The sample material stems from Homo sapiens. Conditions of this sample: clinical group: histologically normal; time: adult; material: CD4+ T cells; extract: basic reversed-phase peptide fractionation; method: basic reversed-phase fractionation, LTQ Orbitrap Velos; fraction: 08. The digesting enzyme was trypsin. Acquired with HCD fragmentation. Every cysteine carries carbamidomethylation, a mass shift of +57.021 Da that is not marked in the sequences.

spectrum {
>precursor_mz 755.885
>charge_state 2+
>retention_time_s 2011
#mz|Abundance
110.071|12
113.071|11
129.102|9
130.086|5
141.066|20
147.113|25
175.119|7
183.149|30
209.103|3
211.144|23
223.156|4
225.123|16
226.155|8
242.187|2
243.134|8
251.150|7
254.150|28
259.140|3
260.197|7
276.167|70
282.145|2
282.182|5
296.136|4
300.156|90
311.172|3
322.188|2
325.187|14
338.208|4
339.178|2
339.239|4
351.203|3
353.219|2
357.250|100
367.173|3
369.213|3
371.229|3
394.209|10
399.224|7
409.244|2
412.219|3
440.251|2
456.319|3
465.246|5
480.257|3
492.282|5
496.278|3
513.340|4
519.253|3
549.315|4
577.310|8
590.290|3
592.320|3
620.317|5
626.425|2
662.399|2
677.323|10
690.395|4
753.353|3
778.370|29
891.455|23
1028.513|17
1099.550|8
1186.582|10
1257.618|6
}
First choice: [Carbamyl]-PLASAHLTSAAGDTR (confidence 0.99)
PTMs: carbamylation on the N-terminus
Residues whose order the peaks leave open: A11-D13
Peaks accounted for:
- immonium H, 110.071
- a1, 113.071
- b1, 141.066
- y1, 175.119
- AH internal, 209.103
- HL-CO internal, 223.156
- a2, 226.155
- HL internal, 251.150
- b2, 254.150
- y2-NH3, 259.140
- y2, 276.167
- SAH internal, 296.136
- AHL internal, 322.188
- b3, 325.187
- ASAH internal, 367.173
- b4-H2O, 394.209
- b4, 412.219
- b5-H2O, 465.246
- y5, 519.253
- y6, 590.290
- a6, 592.320
- b6, 620.317
- y7, 677.323
- y8, 778.370
- y9, 891.455
- y10, 1028.513
- y11, 1099.550
- y12, 1186.582
- y13, 1257.618